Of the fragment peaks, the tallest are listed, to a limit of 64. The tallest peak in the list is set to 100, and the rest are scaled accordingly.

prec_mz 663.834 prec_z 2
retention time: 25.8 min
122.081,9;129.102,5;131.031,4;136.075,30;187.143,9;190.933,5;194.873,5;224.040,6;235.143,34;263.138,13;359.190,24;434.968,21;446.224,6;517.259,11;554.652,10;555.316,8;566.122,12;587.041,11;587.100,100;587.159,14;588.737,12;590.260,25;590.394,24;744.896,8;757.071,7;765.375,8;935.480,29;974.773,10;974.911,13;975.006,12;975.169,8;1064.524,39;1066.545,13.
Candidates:
#1 VYEGLTFASPDK (very strong)
Modifications: none | Elemental formula: C61H91N13O20 | Calculated mass: 1325.6503 Da | Precursor neutral mass: 1325.653 Da | Order taken from the database: V1-Y2, G4-L5, T6-F7, P10-K12
What each peak is: 1064.524 = y10; 235.143 = a2; 136.075 = immonium Y; 935.480 = y9; 359.190 = y3; 263.138 = b2; 517.259 = y5; 765.375 = y7; 446.224 = y4; 129.102 = y1-H2O

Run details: In terms of species, the sample is from Spironucleus salmonicida. The study looks at the endocytic system of Giardia lamblia and related metamonads, including clathrin heavy chain (CHC) and light chain across lineages. For Spironucleus salmonicida, HA-tagged CHC interactors were identified by native (non-cross-linked) co-immunoprecipitation, with co-IPs from non-transgenic wild-type parasites as controls. The sample: extract: native anti-HA co-immunoprecipitation eluate. Protease: trypsin. Instrument of acquisition: Orbitrap Fusion Lumos.